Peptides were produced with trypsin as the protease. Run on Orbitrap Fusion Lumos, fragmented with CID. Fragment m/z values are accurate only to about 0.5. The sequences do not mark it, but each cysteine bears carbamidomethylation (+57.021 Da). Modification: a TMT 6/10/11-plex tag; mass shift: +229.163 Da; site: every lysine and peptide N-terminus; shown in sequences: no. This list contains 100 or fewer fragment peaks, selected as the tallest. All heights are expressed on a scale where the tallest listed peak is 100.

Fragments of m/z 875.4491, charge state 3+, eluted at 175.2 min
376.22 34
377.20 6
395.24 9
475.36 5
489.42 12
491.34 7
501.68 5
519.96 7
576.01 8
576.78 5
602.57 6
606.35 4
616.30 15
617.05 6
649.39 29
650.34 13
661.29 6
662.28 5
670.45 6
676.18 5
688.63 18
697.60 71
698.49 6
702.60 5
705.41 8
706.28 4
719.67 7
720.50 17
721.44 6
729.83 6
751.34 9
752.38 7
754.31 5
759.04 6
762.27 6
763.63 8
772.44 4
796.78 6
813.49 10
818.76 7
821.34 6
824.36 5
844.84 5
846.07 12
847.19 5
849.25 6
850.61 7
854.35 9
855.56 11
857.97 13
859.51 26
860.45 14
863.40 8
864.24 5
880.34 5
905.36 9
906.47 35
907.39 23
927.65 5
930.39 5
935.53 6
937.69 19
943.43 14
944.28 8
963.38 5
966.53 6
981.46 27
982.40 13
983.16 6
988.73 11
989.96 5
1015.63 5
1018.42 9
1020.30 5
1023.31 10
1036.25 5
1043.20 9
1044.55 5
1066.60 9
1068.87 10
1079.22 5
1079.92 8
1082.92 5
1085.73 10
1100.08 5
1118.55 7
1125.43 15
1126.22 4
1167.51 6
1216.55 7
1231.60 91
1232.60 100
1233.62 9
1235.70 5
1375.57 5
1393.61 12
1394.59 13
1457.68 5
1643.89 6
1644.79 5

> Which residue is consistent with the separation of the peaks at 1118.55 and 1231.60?
The interval measures 113.05 and matches leucine or isoleucine (L/I), residue mass 113.08.

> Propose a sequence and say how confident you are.
CLQQFPDIPESVTCACLK, 99%

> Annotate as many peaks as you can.
1231.60 b8+; 697.60 y10++; 906.47 b5+; 376.22 y1+; 649.39 y3+; 981.46 y6+; 907.39 b5+ M+1; 720.50 y4+; 616.30 b8++; 1125.43 b17++; 982.40 y6+ M+1; 650.34 y3+ M+1; 1394.59 y10+ M+1; 489.42 y2+; 1393.61 y10+; 988.73 b15++ or y15-H2O++; 813.49 b12-H2O++; 1068.87 b16++; 863.40 y5-NH3+; 1118.55 b7+; 1167.51 y8+; 721.44 y4+ M+1; 377.20 y1+ M+1; 1643.89 b12+; 1457.68 b10+; 1644.79 b12+ M+1; 864.24 y5-NH3+ M+1; 475.36 a2+

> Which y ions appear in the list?
y1, y2, y3, y4, y6, y8 and y10.

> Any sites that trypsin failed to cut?
No missed sites.